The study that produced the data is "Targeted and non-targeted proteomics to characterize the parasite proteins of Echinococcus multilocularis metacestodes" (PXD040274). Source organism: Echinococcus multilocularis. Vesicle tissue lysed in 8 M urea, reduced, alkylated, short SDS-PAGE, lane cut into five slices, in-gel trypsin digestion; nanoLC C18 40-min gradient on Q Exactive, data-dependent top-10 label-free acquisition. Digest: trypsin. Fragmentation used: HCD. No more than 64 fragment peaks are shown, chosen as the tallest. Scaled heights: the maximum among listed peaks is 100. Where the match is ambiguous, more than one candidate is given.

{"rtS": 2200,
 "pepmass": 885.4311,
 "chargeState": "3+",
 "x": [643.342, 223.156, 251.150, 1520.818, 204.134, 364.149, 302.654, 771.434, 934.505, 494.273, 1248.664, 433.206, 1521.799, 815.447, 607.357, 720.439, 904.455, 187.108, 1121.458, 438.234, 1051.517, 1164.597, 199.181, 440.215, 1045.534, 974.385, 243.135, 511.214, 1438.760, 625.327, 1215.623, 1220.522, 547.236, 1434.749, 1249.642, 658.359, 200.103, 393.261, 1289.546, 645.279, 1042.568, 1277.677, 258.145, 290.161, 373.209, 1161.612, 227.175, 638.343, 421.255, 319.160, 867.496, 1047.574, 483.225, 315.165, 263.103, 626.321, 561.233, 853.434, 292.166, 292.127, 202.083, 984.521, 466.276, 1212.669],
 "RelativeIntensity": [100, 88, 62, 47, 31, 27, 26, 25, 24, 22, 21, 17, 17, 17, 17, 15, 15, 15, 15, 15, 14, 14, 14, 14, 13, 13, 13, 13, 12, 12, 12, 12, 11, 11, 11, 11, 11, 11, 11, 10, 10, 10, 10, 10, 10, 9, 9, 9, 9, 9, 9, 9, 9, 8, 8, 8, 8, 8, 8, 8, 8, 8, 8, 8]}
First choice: LLGHMM(ox)DC(cam)FVSVSNLYKPINDGK, low, 55% / LLGHM(ox)MDC(cam)FVSVSNLYKPINDGK, low, 40%
Localization is not certain.
Source protein: Rab GDP dissociation inhibitor (EmuJ_000767200, A0A068YD19) | Position in protein: 377-399 | Precursor neutral mass: 2653.271 Da
Peak labels (best match):
- 187.108: y2-NH3
- 199.181: a2
- 204.134: y2
- 227.175: b2
- 315.165: int. SNL
- 319.160: y3
- 373.209: int. VSVS
- 393.261: a4
- 421.255: b4
- 433.206: y4
- 440.215: int. PIND
- 561.233: b9(2+)
- 625.327: y6-H2O
- 626.321: y6-NH3
- 643.342: y6
- 645.279: b11-H2O(2+)
- 771.434: y7
- 934.505: y8
- 974.385: b8
- 1047.574: y9
- 1121.458: b9
- 1161.612: y10
- 1220.522: b10
- 1248.664: y11
- 1289.546: b11-H2O
- 1434.749: y13